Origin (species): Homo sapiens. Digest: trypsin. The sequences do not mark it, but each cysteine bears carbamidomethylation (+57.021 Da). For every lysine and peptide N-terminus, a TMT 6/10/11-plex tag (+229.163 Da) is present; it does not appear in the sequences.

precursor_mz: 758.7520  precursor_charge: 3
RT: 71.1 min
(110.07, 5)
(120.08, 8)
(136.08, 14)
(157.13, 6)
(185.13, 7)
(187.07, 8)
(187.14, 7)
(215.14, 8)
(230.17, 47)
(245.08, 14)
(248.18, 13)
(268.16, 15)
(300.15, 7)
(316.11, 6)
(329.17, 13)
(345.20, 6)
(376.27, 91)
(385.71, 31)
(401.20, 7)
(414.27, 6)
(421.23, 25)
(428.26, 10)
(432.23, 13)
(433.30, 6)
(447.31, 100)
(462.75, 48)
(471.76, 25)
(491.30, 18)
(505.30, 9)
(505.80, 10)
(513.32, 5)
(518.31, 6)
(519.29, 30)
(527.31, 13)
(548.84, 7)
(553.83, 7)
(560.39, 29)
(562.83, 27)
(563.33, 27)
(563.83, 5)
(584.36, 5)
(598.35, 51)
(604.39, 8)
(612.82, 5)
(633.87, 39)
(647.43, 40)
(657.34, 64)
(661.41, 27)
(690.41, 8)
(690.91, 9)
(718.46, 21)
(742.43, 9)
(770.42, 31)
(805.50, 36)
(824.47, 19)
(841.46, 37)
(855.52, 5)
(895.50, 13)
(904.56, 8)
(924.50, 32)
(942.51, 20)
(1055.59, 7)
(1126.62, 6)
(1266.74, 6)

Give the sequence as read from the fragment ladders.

Neutral precursor mass: 2273.234 Da, from m/z 758.7520 at charge 3+.

y ladder as read from the C-terminus, with water plus a proton (19.018) as the base:
y1 376.27: +357.25 = K(+229.16)
y2 447.31: +71.04 = A
y3 560.39: +113.08 = L/I
y4 647.43: +87.04 = S
y5 718.46: +71.03 = A
y6 805.50: +87.04 = S
y7 904.56: +99.06 = V
From: last y ion; to: whole peptide (MH+); difference: 1369.68 = a gap (residues unknown)

b series, reading in from the N-terminus, initial value a proton (1.007):
b1 345.20: +344.19 = D with the terminal +229.16
b2 432.23: +87.03 = S
b4 657.34: +225.11 = a gap that may be P + Q (this step gives no order)
b5 770.42: +113.08 = L/I
b6 841.46: +71.04 = A
b7 942.51: +101.05 = T
b8 1055.59: +113.08 = L/I
b9 1126.62: +71.03 = A

b 1126.62 plus y 904.56 differs from the neutral mass plus two protons by 244.07 = a gap that may be D + E, or M(+15.99) + P (this step gives no order)

Sequence with mass gaps: DS[gap 225.11]LATLA[gap 244.07]VSASLAK. Read L as L or I.

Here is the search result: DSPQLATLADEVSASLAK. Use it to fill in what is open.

Gap 225.11 -> PQ (225.111)
Gap 244.07 -> DE (244.070)
Calculated mass 2273.252 Da; observed 2273.234 Da.

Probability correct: 0.90
Fragment assignments: y1 +K = 376.27 | y2 +A = 447.31 | y3 +L = 560.39 | y4 +S = 647.43 | y5 +A = 718.46 | y6 +S = 805.50 | y7 +V = 904.56 | b1 +D = 345.20 | b2 +S = 432.23 | b4 +PQ = 657.34 | b5 +L = 770.42 | b6 +A = 841.46 | b7 +T = 942.51 | b8 +L = 1055.59 | b9 +A = 1126.62 | b7-H2O = 924.50 | a5 = 742.43 | int. LA-CO = 157.13 | int. LA = 185.13 | int. AD = 187.07 | int. TL-CO = 187.14 | int. TL = 215.14 | int. DE = 245.08 | int. LAD = 300.15 | int. ADE = 316.11 | int. TLAD = 401.20 | tag ion = 230.17